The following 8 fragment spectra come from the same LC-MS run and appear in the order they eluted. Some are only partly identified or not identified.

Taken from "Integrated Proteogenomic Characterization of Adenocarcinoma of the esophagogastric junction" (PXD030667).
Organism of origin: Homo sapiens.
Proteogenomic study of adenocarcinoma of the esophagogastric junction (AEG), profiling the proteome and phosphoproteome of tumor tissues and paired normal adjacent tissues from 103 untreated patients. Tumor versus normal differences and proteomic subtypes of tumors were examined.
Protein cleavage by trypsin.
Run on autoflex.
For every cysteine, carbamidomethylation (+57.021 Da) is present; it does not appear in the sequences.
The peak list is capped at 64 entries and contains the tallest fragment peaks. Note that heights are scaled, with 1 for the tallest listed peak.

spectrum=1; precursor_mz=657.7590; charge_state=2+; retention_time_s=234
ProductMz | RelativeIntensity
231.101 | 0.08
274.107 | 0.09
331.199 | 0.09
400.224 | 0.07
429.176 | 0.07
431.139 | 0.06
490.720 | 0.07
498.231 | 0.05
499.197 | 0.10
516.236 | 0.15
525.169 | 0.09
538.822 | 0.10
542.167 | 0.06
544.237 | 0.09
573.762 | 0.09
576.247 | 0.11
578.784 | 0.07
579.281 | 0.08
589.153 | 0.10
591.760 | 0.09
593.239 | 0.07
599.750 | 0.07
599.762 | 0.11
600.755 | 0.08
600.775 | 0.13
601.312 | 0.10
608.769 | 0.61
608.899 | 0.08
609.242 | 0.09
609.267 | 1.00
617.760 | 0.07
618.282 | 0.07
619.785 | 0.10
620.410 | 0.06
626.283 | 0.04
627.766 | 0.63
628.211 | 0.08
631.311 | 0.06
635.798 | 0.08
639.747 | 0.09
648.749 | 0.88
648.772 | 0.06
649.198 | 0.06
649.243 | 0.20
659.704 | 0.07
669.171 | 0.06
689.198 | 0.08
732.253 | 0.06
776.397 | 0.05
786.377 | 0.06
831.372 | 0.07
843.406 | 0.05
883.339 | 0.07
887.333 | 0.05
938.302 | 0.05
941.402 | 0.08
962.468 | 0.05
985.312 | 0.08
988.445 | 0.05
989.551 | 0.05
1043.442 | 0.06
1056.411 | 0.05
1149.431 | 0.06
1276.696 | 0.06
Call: unidentified

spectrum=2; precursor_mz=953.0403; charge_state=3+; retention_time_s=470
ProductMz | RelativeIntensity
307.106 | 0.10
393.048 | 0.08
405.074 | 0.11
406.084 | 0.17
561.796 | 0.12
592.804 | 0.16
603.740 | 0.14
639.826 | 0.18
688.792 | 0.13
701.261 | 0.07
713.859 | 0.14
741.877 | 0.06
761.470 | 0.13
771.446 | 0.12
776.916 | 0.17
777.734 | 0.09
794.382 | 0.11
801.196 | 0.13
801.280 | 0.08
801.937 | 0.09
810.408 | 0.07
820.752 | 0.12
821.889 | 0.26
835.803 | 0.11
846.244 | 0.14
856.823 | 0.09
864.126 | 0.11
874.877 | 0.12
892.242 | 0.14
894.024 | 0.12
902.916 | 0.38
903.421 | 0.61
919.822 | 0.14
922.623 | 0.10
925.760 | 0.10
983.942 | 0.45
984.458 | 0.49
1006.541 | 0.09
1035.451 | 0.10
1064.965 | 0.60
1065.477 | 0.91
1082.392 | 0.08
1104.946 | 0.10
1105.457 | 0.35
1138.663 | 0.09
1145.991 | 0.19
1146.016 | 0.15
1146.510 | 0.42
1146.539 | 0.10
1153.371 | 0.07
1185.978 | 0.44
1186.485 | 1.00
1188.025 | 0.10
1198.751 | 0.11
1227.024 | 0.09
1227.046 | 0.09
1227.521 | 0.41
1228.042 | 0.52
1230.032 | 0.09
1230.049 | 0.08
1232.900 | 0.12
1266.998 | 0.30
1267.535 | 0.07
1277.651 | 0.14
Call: none found

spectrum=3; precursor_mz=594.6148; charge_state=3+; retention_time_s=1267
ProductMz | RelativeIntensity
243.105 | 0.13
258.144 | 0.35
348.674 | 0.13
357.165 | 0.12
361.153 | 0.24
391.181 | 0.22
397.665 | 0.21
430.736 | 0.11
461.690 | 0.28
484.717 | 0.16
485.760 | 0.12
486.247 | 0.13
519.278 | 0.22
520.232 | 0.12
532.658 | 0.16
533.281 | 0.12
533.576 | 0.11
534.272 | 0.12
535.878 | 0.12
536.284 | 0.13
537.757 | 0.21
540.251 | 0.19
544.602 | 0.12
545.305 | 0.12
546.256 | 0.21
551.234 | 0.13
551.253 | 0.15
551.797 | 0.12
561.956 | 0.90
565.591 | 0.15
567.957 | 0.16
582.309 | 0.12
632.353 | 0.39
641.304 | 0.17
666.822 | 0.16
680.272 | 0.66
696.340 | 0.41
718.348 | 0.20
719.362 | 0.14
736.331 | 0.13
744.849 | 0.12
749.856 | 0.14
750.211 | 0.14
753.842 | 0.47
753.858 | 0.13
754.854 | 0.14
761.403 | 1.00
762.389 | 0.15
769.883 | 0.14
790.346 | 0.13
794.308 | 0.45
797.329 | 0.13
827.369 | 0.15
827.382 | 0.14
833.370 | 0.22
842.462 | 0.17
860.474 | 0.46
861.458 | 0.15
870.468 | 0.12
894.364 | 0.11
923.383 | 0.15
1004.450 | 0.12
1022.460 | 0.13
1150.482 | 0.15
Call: no confident match

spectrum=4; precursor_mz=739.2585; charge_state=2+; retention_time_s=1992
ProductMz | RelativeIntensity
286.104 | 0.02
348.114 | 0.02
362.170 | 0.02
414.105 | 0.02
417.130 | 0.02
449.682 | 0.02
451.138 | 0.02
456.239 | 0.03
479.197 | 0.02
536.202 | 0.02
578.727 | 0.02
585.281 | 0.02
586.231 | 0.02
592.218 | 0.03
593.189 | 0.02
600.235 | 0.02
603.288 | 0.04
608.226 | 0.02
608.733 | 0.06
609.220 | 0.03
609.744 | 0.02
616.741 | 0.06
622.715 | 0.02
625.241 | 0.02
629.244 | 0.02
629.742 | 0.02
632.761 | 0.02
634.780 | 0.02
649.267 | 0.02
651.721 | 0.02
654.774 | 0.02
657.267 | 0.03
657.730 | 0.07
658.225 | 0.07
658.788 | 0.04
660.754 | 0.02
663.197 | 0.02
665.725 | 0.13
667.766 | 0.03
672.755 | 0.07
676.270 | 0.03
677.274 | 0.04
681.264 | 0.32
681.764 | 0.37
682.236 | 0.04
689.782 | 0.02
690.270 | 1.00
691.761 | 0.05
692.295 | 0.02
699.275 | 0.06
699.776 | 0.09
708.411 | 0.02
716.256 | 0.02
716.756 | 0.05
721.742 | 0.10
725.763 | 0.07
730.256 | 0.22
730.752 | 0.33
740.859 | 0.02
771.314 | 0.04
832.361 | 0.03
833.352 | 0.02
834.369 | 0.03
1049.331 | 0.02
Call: unknown

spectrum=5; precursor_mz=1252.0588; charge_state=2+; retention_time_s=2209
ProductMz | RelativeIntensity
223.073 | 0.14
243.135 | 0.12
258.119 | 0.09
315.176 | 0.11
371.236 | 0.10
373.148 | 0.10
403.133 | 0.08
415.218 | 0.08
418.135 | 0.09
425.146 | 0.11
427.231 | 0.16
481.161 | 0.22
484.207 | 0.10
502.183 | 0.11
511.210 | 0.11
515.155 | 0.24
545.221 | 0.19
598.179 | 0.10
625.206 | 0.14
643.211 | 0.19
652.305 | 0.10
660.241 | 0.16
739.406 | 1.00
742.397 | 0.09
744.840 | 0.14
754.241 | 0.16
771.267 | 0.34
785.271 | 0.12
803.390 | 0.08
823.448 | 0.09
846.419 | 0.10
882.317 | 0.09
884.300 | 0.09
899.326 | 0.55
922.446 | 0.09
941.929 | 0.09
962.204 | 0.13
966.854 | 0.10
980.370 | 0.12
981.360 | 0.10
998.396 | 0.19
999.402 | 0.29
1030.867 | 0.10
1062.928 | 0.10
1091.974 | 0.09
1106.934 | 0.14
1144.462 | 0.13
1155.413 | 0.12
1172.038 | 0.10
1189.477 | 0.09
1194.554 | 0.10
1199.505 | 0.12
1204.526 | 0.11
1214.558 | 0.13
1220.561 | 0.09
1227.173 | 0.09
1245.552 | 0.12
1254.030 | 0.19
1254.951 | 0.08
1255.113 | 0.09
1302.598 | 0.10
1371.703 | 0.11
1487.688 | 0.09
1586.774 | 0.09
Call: no confident match

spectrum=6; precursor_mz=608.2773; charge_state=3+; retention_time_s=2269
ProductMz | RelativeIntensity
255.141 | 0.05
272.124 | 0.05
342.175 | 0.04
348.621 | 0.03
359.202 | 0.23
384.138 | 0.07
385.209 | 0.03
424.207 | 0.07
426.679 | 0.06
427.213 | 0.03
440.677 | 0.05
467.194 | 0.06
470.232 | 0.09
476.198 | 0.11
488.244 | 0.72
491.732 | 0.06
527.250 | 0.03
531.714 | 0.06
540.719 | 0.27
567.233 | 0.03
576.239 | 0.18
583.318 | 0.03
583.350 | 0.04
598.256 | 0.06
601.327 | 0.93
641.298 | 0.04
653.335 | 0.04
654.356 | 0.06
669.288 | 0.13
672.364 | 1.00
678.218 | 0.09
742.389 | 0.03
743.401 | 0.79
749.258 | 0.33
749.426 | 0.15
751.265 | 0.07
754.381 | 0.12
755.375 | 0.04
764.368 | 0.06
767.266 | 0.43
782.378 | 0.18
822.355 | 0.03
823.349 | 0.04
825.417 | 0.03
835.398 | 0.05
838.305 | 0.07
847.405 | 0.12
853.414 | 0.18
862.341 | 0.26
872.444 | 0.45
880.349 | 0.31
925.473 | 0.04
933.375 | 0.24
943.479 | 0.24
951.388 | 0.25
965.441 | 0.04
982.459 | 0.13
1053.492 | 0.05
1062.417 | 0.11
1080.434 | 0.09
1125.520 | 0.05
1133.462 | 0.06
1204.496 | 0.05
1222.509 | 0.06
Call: unknown

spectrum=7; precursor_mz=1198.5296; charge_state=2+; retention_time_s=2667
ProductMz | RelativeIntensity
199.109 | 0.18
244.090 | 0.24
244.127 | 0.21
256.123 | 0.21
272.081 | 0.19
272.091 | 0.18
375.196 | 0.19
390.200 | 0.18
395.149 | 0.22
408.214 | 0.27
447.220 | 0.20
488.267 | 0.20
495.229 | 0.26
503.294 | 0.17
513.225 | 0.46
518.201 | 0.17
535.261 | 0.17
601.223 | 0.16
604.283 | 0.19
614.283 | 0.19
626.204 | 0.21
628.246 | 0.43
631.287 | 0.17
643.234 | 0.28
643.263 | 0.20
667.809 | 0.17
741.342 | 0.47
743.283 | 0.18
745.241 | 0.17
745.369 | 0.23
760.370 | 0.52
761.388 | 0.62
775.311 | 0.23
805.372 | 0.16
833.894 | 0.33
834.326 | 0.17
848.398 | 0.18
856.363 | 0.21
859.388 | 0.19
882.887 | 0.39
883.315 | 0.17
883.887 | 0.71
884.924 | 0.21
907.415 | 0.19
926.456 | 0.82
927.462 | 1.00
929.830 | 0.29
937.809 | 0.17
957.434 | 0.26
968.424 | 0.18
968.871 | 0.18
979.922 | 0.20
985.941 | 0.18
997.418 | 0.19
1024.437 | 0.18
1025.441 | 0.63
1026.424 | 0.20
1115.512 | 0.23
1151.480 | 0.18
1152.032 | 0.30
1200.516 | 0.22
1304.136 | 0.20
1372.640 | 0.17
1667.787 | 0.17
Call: not identified

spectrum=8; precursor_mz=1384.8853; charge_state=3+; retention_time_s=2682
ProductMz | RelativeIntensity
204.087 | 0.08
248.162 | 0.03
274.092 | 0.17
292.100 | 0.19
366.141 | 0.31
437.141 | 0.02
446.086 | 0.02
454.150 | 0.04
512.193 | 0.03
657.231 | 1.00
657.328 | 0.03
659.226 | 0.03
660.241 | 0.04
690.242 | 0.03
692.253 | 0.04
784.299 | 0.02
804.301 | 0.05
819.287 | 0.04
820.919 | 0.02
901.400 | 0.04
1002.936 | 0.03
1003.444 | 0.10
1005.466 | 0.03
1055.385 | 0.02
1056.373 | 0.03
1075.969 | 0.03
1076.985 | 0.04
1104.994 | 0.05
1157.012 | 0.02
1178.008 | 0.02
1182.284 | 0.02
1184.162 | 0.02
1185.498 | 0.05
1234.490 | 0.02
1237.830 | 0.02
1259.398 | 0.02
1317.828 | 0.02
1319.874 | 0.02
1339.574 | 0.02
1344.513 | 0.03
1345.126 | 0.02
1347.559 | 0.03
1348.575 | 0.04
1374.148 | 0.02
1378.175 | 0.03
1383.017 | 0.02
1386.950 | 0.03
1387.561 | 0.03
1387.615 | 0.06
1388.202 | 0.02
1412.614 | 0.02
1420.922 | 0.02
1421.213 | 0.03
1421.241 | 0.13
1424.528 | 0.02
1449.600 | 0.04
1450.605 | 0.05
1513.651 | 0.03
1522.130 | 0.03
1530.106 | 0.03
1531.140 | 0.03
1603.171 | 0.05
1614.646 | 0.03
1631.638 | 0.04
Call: no peptide assigned